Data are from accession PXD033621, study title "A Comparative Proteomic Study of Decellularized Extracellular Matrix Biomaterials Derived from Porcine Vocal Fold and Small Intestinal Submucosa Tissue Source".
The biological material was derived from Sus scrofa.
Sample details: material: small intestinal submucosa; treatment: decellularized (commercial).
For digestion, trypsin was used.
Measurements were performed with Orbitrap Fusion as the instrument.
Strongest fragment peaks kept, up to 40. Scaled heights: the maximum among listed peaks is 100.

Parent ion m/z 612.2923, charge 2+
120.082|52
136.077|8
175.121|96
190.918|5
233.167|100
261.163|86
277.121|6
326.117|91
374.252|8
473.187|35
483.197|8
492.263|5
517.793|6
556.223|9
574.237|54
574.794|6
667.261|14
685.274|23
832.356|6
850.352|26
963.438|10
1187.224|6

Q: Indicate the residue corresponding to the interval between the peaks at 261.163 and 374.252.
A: A residue mass of 113.084, that of leucine or isoleucine (L/I), matches the observed gap of 113.089.

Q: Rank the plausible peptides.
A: LFIFETFC(+47.98)R
Confidence: 0.90
Other possibilities: -

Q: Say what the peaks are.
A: 120.082 is F immonium, 175.121 is y1, 233.167 is a2, 261.163 is b2, 277.121 is internal FE, 326.117 is y2, 374.252 is b3, 473.187 is y3, 556.223 is y4-18, 574.237 is y4, 685.274 is y5-18, 850.352 is y6, 963.438 is y7

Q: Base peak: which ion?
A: m/z 233.167 represents a2, namely the first 2 residues (LF), charge 1+, minus CO.